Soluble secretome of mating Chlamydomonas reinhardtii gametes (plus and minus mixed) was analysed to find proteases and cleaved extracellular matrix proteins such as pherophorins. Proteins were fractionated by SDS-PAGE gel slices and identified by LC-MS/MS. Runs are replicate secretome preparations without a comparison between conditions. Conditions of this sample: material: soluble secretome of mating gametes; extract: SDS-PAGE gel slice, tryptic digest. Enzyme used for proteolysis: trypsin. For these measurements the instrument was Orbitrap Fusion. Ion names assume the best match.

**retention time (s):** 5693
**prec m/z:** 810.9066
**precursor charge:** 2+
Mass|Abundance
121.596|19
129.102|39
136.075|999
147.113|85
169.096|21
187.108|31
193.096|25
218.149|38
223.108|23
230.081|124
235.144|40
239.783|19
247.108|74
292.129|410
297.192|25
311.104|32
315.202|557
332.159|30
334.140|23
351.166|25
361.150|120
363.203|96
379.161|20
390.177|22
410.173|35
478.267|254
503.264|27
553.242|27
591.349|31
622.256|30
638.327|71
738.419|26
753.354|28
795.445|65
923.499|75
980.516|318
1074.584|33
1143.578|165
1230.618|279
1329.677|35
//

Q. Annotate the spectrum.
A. {"y(1)": 147.113, "y(2)": 218.149, "y(3)": 315.202, "y(4)": 478.267, "y(5)": 591.349, "y(6)": 738.419, "y(7)": 795.445, "y(9)": 923.499, "y(10)": 980.516, "y(11)": 1143.578, "y(12)": 1230.618, "y(13)": 1329.677, "b(3)": 292.129, "y(1)-H2O": 129.102, "y(3)-H2O": 297.192, "int(PA)": 169.096, "int(VS)": 187.108, "int(YPA)": 332.159, "immonium Y": 136.075}

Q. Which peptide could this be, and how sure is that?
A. AGYVSYGGAGFIYPAK, 99%

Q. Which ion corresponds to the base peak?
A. At m/z 136.075: immonium Y, corresponding to the immonium ion of tyrosine.

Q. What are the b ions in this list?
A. b3.

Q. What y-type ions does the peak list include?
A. y1, y2, y3, y4, y5, y6, y7, y9, y10, y11, y12 and y13.

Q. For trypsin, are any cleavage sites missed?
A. No, none.